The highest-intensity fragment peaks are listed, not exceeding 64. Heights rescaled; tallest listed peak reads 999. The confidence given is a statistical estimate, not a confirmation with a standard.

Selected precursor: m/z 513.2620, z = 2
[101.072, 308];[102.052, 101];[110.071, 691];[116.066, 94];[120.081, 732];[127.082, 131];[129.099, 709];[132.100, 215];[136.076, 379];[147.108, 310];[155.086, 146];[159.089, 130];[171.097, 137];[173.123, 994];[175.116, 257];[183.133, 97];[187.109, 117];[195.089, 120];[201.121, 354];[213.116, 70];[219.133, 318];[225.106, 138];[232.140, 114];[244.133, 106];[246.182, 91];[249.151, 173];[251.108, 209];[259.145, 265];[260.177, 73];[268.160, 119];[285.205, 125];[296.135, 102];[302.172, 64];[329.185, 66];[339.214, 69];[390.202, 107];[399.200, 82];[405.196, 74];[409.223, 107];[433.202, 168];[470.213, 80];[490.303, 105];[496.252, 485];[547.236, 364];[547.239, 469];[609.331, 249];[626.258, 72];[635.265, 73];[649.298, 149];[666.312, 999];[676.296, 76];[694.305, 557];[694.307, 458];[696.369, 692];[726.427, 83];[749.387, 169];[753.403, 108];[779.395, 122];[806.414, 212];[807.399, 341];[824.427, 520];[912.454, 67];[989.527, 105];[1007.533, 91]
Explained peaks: y1 +L 132.100, y2 +S 219.133, b3 +SHA 296.135, b4 +H 433.202, b5 +N 547.236, b6 +F 694.305, b7 +I 807.399, y2-H2O 201.121, b6-H2O 676.296, a4 405.196, a6 666.312, a7 779.395, AHNF internal 470.213, imm. H 110.071, imm. F 120.081
Candidate peptides:
#1 SHAHNFISL - secure, 99%
PTMs: none
Formula: C46H68N14O13
Calculated mass: 1024.5090 Da
Mass error: +0.4 ppm
Intensity explained: 34%
Residues whose order the peaks leave open: S1-A3

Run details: Cleavage enzyme: trypsin.